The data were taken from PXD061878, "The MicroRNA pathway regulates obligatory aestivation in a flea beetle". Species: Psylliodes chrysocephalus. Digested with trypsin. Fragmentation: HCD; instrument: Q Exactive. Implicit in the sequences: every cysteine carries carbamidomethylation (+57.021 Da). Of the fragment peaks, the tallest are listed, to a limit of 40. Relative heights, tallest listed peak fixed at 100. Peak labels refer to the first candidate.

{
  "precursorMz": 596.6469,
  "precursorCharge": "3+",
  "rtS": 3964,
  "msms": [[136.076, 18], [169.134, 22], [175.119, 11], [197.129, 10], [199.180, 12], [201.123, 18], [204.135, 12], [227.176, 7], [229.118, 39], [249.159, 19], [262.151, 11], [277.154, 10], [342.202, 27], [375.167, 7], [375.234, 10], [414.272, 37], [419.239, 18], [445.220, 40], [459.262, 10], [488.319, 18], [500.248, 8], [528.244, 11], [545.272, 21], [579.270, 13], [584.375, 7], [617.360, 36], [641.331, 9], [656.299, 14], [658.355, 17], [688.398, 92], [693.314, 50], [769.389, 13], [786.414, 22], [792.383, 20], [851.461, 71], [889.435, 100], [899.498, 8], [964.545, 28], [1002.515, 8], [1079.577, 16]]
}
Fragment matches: y1 (175.119) | y3 (419.239) | y4 (579.270) | y5 (693.314) | y6 (792.383) | y7 (889.435) | y7++ (445.220) | y8 (1002.515) | b5 (545.272) | b6 (658.355) | b7 (786.414) | b8 (899.498) | b5-NH3 (528.244) | b6-NH3 (641.331) | b7-NH3 (769.389) | int(PV-CO) (169.134) | int(PV) (197.129) | int(YL-CO) (249.159) | int(YL) (277.154) | int(PNY) (375.167) | imm. Y (136.076)
Candidates, best first:
- LGPNYLQLPVNCPFR (99%)
PTMs: only the fixed ones
Monoisotopic mass: 1786.9189 Da
Share of listed intensity explained: 49%
Bond coverage: 9 of 14
Taxon: Psylliodes chrysocephalus
Neutral mass: 1786.919 Da
Order taken from the database: L1-Y5, P13-F14
Probable co-eluting peptide: LDLYAELLSR, charge 2, m/z 596.83; its peaks: b2 (229.118) | y2 (262.151) | b3 (342.202) | y3 (375.234) | y4 (488.319) | y5 (617.360) | y6 (688.398) | y7 (851.461) | y8 (964.545) | y9 (1079.577)